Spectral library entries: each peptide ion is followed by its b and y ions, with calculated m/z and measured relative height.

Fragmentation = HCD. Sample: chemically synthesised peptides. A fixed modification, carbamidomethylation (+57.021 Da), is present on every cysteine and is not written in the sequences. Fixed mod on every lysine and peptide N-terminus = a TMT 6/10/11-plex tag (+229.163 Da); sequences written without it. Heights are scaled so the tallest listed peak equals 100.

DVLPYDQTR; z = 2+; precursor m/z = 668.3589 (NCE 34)
175.1190 36 y1
276.1666 6 y2
345.1971 59 b1
390.1878 1 y6(2+)
404.2252 100 y3
444.2656 52 b2
519.2521 3 y4
557.3496 68 b3
654.4024 3 b4
682.3155 1 y5
779.3682 21 y6
817.4657 5 b5
892.4523 8 y7
932.4927 20 b6
991.5208 11 y8
1060.5513 2 b7
1161.5989 1 b8

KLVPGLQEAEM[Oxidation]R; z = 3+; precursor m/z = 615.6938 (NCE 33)
175.1190 6 y1
294.2177 12 b1(2+)
322.1544 6 y2
350.7597 50 b2(2+)
400.2939 100 b3(2+)
477.3311 8 b5(2+)
522.2341 2 y4
523.7504 4 y9(2+)
533.8730 6 b6(2+)
587.4281 4 b1
597.9023 10 b7(2+)
651.2767 2 y5
662.4236 8 b8(2+)
697.9422 5 b9(2+)
700.5121 6 b2
762.4635 7 b10(2+)
779.3352 2 y6
799.5806 11 b3
949.4407 2 y8
1046.4935 10 y9
1066.7389 1 b6

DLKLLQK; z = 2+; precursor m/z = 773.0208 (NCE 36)
345.1971 21 b1
376.2757 28 y1
458.2812 7 b2
464.8152 3 b4(2+)
504.3343 22 y2
521.3572 6 b5(2+)
544.3838 8 y5(2+)
585.3865 8 b6(2+)
600.9258 100 y6(2+)
617.4184 21 y3
730.5024 22 y4
815.5391 30 b3
928.6232 24 b4
1041.7073 23 b5
1087.7604 9 y5
1169.7659 19 b6
1200.8444 12 y6

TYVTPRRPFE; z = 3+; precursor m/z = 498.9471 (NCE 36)
148.0604 14 y1
295.1288 5 y2
331.2179 13 b1
392.1816 8 y3
401.2219 13 y6(2+)
451.7458 2 y7(2+)
474.2792 5 b6(2+)
494.2812 100 b2
501.2800 2 y8(2+)
548.2827 5 y4
552.3298 6 b7(2+)
582.8116 7 y9(2+)
593.3496 57 b3
694.3973 8 b4
801.4366 1 y6

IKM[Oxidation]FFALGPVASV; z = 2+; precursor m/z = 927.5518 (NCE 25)
205.1183 2 y2
276.1554 4 y3
343.2543 3 b1
472.2766 25 y5
529.2980 31 y6
606.8644 14 b6(2+)
642.3821 11 y7
663.4064 31 b7(2+)
691.9172 43 b8(2+)
700.5121 3 b2
713.4192 4 y8
740.4435 6 b9(2+)
789.9777 89 b10(2+)
825.4963 100 b11(2+)
869.0123 47 b12(2+)
994.6160 2 b4
1141.6844 6 b5
1212.7216 11 b6
1325.8055 17 b7
1382.8270 10 b8

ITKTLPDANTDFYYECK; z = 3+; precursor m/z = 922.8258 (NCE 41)
343.2543 73 b1
376.2757 77 y1
401.2836 43 b3(2+)
444.3019 37 b2
451.8074 85 b4(2+)
508.3494 52 b5(2+)
536.3064 100 y2
556.8758 3 b6(2+)
614.3893 95 b7(2+)
649.9078 8 b8(2+)
665.3490 59 y3
706.9293 15 b9(2+)
757.4531 3 b10(2+)
801.5599 40 b3
814.9666 27 b11(2+)
828.4123 54 y4
902.6075 32 b4
991.4756 21 y5
1015.6916 18 b5
1138.5441 13 y6
1227.7712 13 b7
1253.5710 7 y7

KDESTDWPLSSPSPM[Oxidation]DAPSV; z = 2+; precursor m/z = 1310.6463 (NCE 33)
205.1183 5 y2
302.1711 33 y3
373.2082 6 y4
587.4281 8 b1
702.4550 20 b2
732.3232 43 y7
809.4299 9 b10(2+)
819.3553 2 y8
831.4976 8 b3
852.9459 10 b11(2+)
901.4723 1 b12(2+)
916.4081 21 y9
918.5297 5 b4
944.9883 13 b13(2+)
1003.4401 7 y10
1019.5773 6 b5
1067.0323 2 b15(2+)
1124.5458 16 b16(2+)
1134.6042 100 b6
1160.0643 13 b17(2+)
1300.6089 6 y13
1320.6836 47 b7
1417.7363 3 b8
1486.6882 3 y14
1530.8204 13 b9
1617.8524 7 b10
1704.8845 6 b11
1888.9692 2 b13

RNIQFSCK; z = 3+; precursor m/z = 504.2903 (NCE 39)
193.6393 7 b1(2+)
250.6608 31 b2(2+)
268.6568 10 y2(2+)
307.2028 10 b3(2+)
312.1729 7 y3(2+)
371.2321 57 b4(2+)
376.2757 79 y1
386.2713 7 b1
444.7663 13 b5(2+)
488.2823 8 b6(2+)
500.3142 8 b2
536.3064 69 y2
568.2976 9 b7(2+)
613.3983 22 b3
623.3384 100 y3
741.4569 18 b4
770.4068 54 y4
898.4654 7 y5

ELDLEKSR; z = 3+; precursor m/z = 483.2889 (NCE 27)
175.1190 4 y1
310.2081 10 y3(2+)
359.2128 2 b1
431.2714 100 y5(2+)
472.2969 1 b2
545.3269 3 y7(2+)
587.3238 38 b3
593.8578 6 b6(2+)
637.3738 5 b7(2+)
700.4079 2 b4
829.4504 2 b5

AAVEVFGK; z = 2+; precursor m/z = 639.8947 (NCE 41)
301.2073 67 b1
372.2444 93 b2
376.2757 25 y1
433.2972 51 y2
471.3128 47 b3
580.3656 55 y3
600.3555 100 b4
679.4340 28 y4
699.4238 37 b5
808.4766 23 y5
846.4922 13 b6
903.5137 5 b7
907.5450 11 y6
978.5822 14 y7

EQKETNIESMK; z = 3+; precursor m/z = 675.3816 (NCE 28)
359.2128 18 b1
376.2757 33 y1
422.7683 14 b3(2+)
487.2896 52 b4(2+)
507.3162 12 y2
537.8134 34 b5(2+)
594.3483 67 y3
594.8349 74 b6(2+)
651.3769 98 b7(2+)
715.8982 100 b8(2+)
723.3909 59 y4
759.4142 23 b9(2+)
824.9344 13 b10(2+)
833.4659 20 y10(2+)
836.4749 14 y5
950.5178 11 y6
1051.5656 8 y7

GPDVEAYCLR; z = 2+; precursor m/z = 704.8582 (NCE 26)
175.1190 29 y1
287.1917 16 b1
288.2030 6 y2
499.2714 100 b3
561.7661 6 y9(2+)
598.3398 6 b4
682.3341 41 y5
727.3824 37 b5
798.4195 29 b6
811.3767 9 y6
910.4451 99 y7
961.4828 29 b7
1121.5134 21 b8
1122.5248 28 y9
1234.5975 18 b9